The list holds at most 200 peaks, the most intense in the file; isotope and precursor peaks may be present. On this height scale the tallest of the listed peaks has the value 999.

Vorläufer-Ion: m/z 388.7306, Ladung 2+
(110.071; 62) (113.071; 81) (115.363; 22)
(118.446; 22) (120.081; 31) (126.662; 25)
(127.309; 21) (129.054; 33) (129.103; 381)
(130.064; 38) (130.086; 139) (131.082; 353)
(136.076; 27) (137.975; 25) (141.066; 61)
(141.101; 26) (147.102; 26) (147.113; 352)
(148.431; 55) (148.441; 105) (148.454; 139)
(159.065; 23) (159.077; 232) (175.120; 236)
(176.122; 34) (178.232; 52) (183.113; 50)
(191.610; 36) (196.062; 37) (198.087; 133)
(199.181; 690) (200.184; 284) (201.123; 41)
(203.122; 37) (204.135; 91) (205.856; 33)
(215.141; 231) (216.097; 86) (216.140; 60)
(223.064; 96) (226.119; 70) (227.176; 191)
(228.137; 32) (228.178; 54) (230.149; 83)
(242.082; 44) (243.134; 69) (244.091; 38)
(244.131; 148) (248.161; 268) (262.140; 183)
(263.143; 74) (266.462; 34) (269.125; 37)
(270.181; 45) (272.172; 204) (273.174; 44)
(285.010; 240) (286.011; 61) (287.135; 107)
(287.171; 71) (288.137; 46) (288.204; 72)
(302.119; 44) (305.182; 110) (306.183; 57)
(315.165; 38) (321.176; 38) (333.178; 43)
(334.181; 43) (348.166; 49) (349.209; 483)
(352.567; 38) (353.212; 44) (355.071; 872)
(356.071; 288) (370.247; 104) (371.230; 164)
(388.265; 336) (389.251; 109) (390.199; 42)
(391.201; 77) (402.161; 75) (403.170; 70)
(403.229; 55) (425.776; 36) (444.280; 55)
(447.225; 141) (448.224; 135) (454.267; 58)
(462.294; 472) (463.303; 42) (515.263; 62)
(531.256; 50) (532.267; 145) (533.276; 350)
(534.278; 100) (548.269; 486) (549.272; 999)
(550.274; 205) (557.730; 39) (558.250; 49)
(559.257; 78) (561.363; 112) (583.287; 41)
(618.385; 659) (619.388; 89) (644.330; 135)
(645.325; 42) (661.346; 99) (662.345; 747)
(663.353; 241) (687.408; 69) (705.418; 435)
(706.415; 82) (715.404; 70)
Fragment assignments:
y1: 147.113
y2: 248.161
y3: 349.209
y4: 462.294
y5: 561.363
y6: 618.385
y7: 705.418
y7²⁺: 353.212
b2: 159.077
b3: 216.097
b4: 315.165
y1-H2O: 129.103
y1-NH3: 130.086
y2-H2O: 230.149
y4-H2O: 444.280
y7-H2O: 687.408
b2-H2O: 141.066
b3-H2O: 198.087
a2: 131.082
a4: 287.171
int(SGV-H2O): 226.119
int(SGV): 244.131
int(GVI): 270.181
int(GVIT): 371.230
y6 iso1: 619.388
y7 iso1: 706.415
Rank 1: ASGVITTK
Certainty: 99%
Also possible: n/a
Modified residues: none; Formula: C33H61N9O12; Monoisotopic mass: 775.4440 Da; Precursor error: +3.4 ppm; Share of listed intensity explained: 32%; Cleavages seen: 7 of 7; Precursor neutral mass: 775.447 Da; Order not fixed by the main ion series: none

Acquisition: Protease: trypsin. Setup: Orbitrap Fusion Lumos, HCD.